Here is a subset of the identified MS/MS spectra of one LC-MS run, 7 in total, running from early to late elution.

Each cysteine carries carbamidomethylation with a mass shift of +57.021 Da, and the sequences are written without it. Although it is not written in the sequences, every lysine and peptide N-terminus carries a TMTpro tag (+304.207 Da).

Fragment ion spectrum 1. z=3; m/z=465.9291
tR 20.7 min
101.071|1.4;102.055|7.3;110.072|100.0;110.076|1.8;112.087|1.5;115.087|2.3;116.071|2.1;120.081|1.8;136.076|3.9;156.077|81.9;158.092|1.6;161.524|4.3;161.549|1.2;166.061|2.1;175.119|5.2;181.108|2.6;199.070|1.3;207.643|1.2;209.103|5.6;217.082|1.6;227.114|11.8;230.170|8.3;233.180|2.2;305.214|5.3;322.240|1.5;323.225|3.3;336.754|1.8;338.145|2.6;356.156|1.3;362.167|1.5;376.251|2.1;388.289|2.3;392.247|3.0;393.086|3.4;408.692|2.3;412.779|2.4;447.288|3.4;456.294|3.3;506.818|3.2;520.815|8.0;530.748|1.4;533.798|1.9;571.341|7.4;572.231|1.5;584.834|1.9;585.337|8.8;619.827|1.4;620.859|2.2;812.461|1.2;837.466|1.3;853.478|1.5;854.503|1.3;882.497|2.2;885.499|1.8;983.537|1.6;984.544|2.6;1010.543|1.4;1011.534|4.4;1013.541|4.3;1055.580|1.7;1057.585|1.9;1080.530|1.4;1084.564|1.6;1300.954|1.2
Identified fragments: 156.077 y1 +H, 227.114 y2 +A, 356.156 y3 +E, 572.231 y5 +SE, 392.247 b1 +S, 412.779 b2(2+) +K, 456.294 b3(2+) +S, 520.815 b4(2+) +E, 585.337 b5(2+) +E, 620.859 b6(2+) +A, 209.103 y2-H2O, 338.145 y3-H2O, 447.288 b3-H2O(2+), 199.070 int. SE-H2O, 217.082 int. SE, 102.055 E immonium, 110.072 H immonium, 305.214 whole tag
Candidates: {"SKSEEAH": "99%"}

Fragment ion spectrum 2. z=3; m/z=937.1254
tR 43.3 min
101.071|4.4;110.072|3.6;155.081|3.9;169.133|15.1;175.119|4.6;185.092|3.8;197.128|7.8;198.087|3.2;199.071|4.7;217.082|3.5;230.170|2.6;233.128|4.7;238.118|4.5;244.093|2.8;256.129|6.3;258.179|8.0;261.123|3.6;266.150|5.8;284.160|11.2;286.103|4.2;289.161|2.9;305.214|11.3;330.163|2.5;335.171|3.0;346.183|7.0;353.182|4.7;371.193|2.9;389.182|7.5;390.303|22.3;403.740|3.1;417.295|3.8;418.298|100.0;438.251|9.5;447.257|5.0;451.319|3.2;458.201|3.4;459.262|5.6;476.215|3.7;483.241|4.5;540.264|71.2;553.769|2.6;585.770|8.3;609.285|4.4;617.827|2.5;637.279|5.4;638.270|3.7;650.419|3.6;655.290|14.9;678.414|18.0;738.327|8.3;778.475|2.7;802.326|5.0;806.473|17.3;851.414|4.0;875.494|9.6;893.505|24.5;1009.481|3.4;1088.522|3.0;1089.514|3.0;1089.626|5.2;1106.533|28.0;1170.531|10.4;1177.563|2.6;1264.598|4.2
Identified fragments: 175.119 y1 +R, 289.161 y3 +GG, 346.183 y4 +G, 483.241 y5 +H, 540.264 y6 +G, 655.290 y7 +N[Deamidated], 802.326 y8 +M[Oxidation], 1170.531 y12, 585.770 y12(2+), 418.298 b1 +I, 678.414 b3 +PY, 806.473 b4 +Q, 893.505 b5 +S, 1089.626 b7 +PV, 638.270 y7-NH3, 738.327 y8-CH4SO, 851.414 y9-CH4SO, 1009.481 y11-CH4SO, 1106.533 y12-CH4SO, 553.769 y12-CH4SO(2+), 1177.563 y13-CH4SO, 1264.598 y14-CH4SO, 875.494 b5-H2O, 390.303 a1, 650.419 a3, 778.475 a4, 155.081 int. PG, 169.133 int. PV-CO, 185.092 int. SP, 197.128 int. PV, 199.071 int. SE-H2O, 217.082 int. SE, 233.128 int. PY-CO, 238.118 int. SAP-H2O, 256.129 int. SAP, 261.123 int. PY, 266.150 int. SPV-H2O, 284.160 int. SPV, 371.193 int. SPVS, 389.182 int. PYQ, 476.215 int. PYQS, 101.071 Q immonium, 110.072 H immonium, 305.214 whole tag
Candidates: {"IPYQSPVSSSESAPGTIM[Oxidation]N[Deamidated]GHGGGR at M+2": "90%"}

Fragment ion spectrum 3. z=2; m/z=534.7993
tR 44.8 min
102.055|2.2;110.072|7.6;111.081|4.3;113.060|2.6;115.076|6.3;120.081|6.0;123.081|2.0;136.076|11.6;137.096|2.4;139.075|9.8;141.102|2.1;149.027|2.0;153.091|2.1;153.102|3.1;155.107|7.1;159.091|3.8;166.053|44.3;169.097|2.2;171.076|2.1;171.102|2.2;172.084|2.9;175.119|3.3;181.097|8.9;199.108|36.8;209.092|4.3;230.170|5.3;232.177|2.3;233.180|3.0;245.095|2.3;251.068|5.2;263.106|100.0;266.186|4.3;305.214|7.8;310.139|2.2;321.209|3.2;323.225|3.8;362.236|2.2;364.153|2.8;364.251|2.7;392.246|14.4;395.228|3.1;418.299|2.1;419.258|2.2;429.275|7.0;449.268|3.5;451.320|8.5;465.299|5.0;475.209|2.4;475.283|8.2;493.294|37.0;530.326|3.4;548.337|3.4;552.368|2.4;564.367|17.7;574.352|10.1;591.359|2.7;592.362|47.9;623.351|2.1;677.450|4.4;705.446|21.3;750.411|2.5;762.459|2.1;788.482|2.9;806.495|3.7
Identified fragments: 166.053 y1 +M[Oxidation], 263.106 y2 +P, 364.153 y3 +T, 392.246 b1 +S, 493.294 b2 +T, 592.362 b3 +V, 705.446 b4 +L, 806.495 b5 +T, 102.055 y1-CH4SO, 199.108 y2-CH4SO, 245.095 y2-H2O, 475.283 b2-H2O, 574.352 b3-H2O, 788.482 b5-H2O, 364.251 a1, 465.299 a2, 564.367 a3, 677.450 a4, 305.214 whole tag
Candidates: {"STVLTPM[Oxidation]": "99%"}

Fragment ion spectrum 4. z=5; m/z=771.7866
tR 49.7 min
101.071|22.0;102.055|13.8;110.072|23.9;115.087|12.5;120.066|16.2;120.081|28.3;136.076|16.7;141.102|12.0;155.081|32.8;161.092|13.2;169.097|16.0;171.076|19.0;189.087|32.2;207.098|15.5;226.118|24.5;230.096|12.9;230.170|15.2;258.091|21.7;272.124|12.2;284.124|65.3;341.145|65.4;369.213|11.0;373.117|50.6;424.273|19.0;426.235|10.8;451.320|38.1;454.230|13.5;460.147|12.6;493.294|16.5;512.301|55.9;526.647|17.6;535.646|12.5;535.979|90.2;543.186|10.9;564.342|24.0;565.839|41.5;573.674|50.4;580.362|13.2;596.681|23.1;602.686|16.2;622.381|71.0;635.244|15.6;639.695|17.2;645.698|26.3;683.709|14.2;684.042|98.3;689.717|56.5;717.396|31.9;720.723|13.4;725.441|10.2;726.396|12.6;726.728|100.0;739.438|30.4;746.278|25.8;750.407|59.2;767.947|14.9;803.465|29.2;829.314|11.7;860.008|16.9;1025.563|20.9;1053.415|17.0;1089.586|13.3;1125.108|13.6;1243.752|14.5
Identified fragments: 120.066 y1 +T, 207.098 y2 +S, 1053.415 y10, 565.839 b4(2+), 1243.752 b5 +L, 622.381 b5(2+), 739.438 b7(2+) +PH, 493.294 b7(3+), 767.947 b8(2+) +G, 512.301 b8(3+), 803.465 b9(2+) +A, 535.979 b9(3+), 860.008 b10(2+) +I, 573.674 b10(3+), 602.686 b11(3+) +S, 645.698 b12(3+) +E, 1025.563 b13(2+) +D, 684.042 b13(3+), 1089.586 b14(2+) +Q, 726.728 b14(3+), 1125.108 b15(2+) +A, 750.407 b15(3+), 102.055 y1-H2O, 189.087 y2-H2O, 141.102 int. PA-CO, 155.081 int. GP, 169.097 int. PA, 226.118 int. GPA, 230.096 int. PC-CO, 258.091 int. PC, 284.124 int. PAD, 341.145 int. GPAD, 373.117 int. PCD, 460.147 int. PCDS, 101.071 Q immonium, 110.072 H immonium, 136.076 Y immonium
Candidates: {"KYTELPHGAISEDQAVGPADIPCDSTGQTST at M+1": "90%"}

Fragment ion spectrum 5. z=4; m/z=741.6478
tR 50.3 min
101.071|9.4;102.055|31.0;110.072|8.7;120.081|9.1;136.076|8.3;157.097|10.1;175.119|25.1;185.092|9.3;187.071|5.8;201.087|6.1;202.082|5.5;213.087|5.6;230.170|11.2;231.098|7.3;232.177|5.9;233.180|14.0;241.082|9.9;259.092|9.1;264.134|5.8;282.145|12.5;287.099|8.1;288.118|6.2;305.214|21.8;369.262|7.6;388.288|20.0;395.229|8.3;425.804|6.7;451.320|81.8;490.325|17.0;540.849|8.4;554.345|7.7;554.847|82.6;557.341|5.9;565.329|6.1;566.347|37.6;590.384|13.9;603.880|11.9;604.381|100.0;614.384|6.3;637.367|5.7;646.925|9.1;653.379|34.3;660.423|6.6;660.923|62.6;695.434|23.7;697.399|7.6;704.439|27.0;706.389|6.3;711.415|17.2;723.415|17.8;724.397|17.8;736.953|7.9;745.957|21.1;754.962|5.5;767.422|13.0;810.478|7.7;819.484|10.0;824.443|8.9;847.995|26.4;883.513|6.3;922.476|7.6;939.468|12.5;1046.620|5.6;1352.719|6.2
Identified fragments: 451.320 y1 +K, 566.347 y2 +D, 653.379 y3 +S, 767.422 y4 +N, 824.443 y5 +G, 939.468 y6 +N[Deamidated], 369.262 b1(2+) +K, 425.804 b2(2+) +L, 490.325 b3(2+) +E, 554.847 b4(2+) +E, 604.381 b5(2+) +V, 660.923 b6(2+) +L, 704.439 b7(2+) +S, 754.962 b8(2+) +T, 819.484 b9(2+) +E, 847.995 b10(2+) +G, 883.513 b11(2+) +A, 695.434 b7-H2O(2+), 745.957 b8-H2O(2+), 810.478 b9-H2O(2+), 187.071 int. EG, 201.087 int. AE, 202.082 int. NS, 213.087 int. TE-H2O, 231.098 int. TE, 241.082 int. EE-H2O, 259.092 int. EE, 287.099 int. N[Deamidated]GN, 288.118 int. TEG, 102.055 E immonium, 305.214 whole tag
Candidates: {"KLEEVLSTEGAEEN[Deamidated]GNSDK at M+1": "90%"}

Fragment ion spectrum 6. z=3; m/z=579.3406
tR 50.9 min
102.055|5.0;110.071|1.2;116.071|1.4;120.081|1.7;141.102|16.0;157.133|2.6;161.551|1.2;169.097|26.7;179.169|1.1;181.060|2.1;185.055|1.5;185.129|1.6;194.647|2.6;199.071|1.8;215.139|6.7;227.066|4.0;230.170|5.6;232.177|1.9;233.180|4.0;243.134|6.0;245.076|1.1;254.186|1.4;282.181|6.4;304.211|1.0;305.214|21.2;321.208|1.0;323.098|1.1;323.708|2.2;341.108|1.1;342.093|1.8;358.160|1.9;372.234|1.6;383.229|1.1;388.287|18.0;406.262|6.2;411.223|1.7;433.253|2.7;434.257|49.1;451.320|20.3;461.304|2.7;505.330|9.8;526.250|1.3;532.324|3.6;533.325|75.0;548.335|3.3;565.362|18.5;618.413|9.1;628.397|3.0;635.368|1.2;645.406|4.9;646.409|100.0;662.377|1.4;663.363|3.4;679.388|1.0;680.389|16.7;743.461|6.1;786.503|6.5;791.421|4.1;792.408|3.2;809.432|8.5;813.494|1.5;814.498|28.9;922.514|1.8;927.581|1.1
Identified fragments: 451.320 y1 +K, 565.362 y2 +N, 680.389 y3 +N[Deamidated], 809.432 y4 +E, 922.514 y5 +L, 434.257 b1 +E, 533.325 b2 +V, 646.409 b3 +L, 743.461 b4 +P, 814.498 b5 +A, 927.581 b6 +L, 548.335 y2-NH3, 662.377 y3-H2O, 663.363 y3-NH3, 791.421 y4-H2O, 792.408 y4-NH3, 628.397 b3-H2O, 406.262 a1, 505.330 a2, 618.413 a3, 786.503 a5, 141.102 int. PA-CO, 157.133 int. AL-CO, 169.097 int. PA, 185.129 int. AL, 215.139 int. LE-CO, 227.066 int. EN[Deamidated]-H2O, 243.134 int. LE, 245.076 int. EN[Deamidated], 282.181 int. LPA, 358.160 int. LEN[Deamidated], 411.223 int. PALE, 526.250 int. PALEN[Deamidated], 102.055 E immonium, 305.214 whole tag
Candidates: {"EVLPALEN[Deamidated]NK": "99%"}

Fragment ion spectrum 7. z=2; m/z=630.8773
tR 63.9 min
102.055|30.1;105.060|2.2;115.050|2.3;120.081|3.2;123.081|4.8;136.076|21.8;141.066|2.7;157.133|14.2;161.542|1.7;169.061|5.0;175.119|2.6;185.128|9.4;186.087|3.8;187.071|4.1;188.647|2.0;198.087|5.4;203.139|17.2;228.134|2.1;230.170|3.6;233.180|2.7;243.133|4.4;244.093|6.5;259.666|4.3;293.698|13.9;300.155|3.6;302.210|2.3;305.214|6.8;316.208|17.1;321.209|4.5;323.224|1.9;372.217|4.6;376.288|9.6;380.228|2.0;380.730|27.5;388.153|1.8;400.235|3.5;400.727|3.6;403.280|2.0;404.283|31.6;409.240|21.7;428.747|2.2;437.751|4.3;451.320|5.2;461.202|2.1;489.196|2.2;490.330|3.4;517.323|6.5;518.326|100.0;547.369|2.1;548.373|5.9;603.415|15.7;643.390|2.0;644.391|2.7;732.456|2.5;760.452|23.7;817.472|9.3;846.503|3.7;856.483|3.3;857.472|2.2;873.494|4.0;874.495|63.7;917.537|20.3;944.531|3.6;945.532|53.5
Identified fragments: 203.139 y2 +AL, 857.472 y9, 404.283 b1 +V, 518.326 b2 +N, 760.452 b4 +IE, 817.472 b5 +G, 874.495 b6 +G, 945.532 b7 +A, 185.128 y2-H2O, 856.483 b6-H2O, 376.288 a1, 490.330 a2, 603.415 a3, 732.456 a4, 846.503 a6, 917.537 a7, 115.050 int. GG, 169.061 int. EG-H2O, 186.087 int. GGA, 187.071 int. EG, 228.134 int. NI, 243.133 int. IE, 244.093 int. EGG, 300.155 int. IEG, 102.055 E immonium, 305.214 whole tag
Candidates: {"VNIEGGAIAL": "99%"}

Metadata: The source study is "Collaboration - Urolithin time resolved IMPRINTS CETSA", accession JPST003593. Organism: Homo sapiens. Time-resolved IMPRINTS-CETSA was used to profile changes in protein thermal stability and abundance in HEK293 cells treated with urolithin. Cells from three biological replicates treated with DMSO or urolithin for 30 min, 2 h, 6 h and 12 h were heated and multiplexed with TMT16 labels, and each multiplex was fractionated before LC-MS. Experimental condition: strain: HEK293; material: cells; fraction: 8. Enzyme used for proteolysis: trypsin. Fragmentation: HCD; instrument: Q Exactive.